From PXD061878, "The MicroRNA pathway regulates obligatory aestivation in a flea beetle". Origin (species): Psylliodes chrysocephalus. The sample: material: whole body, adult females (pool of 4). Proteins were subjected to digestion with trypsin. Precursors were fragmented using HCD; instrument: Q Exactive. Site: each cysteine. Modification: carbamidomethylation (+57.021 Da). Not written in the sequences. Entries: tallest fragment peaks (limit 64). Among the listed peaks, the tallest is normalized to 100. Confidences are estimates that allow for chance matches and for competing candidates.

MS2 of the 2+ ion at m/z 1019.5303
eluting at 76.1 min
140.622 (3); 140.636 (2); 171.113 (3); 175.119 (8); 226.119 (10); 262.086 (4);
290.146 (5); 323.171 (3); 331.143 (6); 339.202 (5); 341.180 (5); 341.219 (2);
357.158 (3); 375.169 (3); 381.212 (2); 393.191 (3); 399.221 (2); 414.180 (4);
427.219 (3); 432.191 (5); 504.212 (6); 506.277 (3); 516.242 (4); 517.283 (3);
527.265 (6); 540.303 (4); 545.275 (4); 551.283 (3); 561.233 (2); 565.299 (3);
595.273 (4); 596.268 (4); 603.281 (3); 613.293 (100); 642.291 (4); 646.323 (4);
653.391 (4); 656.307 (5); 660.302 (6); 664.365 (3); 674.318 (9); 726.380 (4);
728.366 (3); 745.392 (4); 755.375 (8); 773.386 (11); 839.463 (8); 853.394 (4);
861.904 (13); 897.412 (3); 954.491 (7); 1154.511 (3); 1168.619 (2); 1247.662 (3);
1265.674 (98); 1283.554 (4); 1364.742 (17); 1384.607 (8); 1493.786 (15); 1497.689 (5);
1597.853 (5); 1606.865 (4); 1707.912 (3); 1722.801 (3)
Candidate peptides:
* GICTLEVPTIDLIPPEDR [firm, 99%]
Mods: only the fixed ones; Formula: C89H148N22O30S; Monoisotopic mass: 2037.0452 Da; Error: +0.4 ppm; Bond coverage: 14 of 17; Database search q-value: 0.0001; Protein: EGF-like domain-containing protein (PSYICH_LOCUS12196, A0A9P0CZZ8); Residues: 39-56; Observed mass: 2037.046 Da; Order not shown by the fragments: G1-I2, T9-I10, P15-E16
Matched peaks: {"171.113": "b2", "175.119": "y1", "262.086": "CT internal", "290.146": "y2", "331.143": "b3", "357.158": "ICT-H2O internal", "375.169": "ICT internal", "414.180": "b4-H2O", "427.219": "EVPT internal", "432.191": "b4", "504.212": "CTLE internal", "516.242": "y4", "517.283": "a5", "527.265": "b5-H2O", "540.303": "PTIDL internal", "545.275": "b5", "596.268": "y5-NH3", "613.293": "y5", "646.323": "a6", "653.391": "PTIDLI internal", "656.307": "b6-H2O", "674.318": "b6", "726.380": "y6", "745.392": "a7", "755.375": "b7-H2O", "773.386": "b7", "839.463": "y7", "954.491": "y8", "1168.619": "y10", "1247.662": "y11-H2O", "1265.674": "y11", "1364.742": "y12", "1493.786": "y13", "1606.865": "y14", "1707.912": "y15"}